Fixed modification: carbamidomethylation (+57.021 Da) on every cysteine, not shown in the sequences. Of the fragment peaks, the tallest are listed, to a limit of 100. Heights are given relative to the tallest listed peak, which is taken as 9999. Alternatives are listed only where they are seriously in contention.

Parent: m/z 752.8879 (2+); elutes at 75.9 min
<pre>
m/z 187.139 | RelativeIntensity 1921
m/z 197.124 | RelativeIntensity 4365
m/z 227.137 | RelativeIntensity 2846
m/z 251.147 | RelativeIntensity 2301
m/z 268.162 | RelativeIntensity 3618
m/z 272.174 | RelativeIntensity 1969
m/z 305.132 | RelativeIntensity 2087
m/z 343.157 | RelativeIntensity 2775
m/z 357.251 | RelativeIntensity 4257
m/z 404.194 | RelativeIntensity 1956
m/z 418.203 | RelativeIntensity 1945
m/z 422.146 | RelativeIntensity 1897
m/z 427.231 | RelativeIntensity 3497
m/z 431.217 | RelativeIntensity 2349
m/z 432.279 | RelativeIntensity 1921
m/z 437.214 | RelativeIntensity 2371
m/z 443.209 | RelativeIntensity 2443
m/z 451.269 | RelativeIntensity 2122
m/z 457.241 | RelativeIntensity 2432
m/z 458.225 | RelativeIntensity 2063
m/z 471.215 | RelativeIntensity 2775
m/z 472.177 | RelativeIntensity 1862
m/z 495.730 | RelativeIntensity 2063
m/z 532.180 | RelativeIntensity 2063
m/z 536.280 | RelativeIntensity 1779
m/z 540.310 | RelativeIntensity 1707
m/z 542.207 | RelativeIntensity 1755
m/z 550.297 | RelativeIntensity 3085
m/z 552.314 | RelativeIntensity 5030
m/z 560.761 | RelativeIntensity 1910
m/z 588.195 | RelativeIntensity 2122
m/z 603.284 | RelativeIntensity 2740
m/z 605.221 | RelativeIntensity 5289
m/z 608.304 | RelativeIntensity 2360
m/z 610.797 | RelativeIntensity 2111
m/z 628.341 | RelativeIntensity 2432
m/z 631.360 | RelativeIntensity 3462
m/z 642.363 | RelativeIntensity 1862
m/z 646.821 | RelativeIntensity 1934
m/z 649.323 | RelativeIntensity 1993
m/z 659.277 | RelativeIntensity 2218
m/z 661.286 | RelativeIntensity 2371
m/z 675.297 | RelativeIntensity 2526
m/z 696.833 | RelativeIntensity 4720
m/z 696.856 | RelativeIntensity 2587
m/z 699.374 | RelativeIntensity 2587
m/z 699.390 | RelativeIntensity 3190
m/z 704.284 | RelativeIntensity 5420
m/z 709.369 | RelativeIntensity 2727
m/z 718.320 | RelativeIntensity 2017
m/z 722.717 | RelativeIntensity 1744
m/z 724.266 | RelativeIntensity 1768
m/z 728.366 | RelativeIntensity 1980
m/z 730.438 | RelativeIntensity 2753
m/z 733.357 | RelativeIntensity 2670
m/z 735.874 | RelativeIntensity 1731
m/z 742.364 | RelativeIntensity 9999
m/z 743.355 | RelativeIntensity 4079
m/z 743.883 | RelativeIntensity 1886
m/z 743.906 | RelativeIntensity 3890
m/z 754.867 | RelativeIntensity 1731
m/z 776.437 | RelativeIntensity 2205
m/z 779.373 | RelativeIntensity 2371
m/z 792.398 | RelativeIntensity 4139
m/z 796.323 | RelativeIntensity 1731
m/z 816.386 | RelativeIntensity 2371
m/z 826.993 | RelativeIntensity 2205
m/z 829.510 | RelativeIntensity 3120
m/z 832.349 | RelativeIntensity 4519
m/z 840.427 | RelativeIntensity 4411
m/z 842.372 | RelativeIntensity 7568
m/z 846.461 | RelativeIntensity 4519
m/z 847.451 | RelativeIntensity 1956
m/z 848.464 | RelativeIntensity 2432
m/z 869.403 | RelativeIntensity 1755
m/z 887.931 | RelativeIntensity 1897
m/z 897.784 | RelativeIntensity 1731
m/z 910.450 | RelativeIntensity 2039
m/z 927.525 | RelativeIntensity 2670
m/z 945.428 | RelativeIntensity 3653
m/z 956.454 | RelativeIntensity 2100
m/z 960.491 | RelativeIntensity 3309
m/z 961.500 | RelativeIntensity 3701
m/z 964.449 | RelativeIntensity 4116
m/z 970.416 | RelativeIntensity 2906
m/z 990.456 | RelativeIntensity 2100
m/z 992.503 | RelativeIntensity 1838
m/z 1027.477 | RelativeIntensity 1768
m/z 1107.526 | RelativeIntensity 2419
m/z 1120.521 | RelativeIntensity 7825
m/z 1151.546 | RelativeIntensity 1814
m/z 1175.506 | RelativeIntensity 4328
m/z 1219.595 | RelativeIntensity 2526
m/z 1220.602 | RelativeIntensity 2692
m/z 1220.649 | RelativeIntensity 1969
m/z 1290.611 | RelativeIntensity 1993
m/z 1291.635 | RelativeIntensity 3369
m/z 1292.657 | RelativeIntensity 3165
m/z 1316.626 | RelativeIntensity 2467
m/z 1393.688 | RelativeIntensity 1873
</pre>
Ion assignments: 451.269: y3 +YIR | 552.314: y4 +T | 699.390: y5 +F | 846.461: y6 +F | 960.491: y7 +N | 1120.521: y8 +C | 560.761: y8(2+) | 1219.595: y9 +V | 1290.611: y10 +A | 268.162: b3-H2O | 743.883: p-H2O(2+) | 961.500: y7 13C | 1220.602: y9 13C
Sequence: ITAVCNFFTYIR, probability 90%
PTMs: only the fixed ones
Chemical formula: C70H105N17O18S
Calculated mass: 1503.7544 Da
Mass error: +4.5 ppm
Explained intensity: 16%
Bonds covered: 8 of 11
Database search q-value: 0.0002
From protein: Guanine nucleotide exchange factor for Rab-3A (RAB3IL1, Q8TBN0)
Position in protein: 334-345
Taxon: Homo sapiens

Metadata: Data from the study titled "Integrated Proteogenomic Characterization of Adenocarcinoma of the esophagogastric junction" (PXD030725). Taxon: Homo sapiens. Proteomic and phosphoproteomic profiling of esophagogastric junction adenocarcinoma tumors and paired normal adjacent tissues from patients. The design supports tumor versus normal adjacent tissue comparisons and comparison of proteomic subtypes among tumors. For digestion, trypsin was used. Instrument for these spectra: autoflex.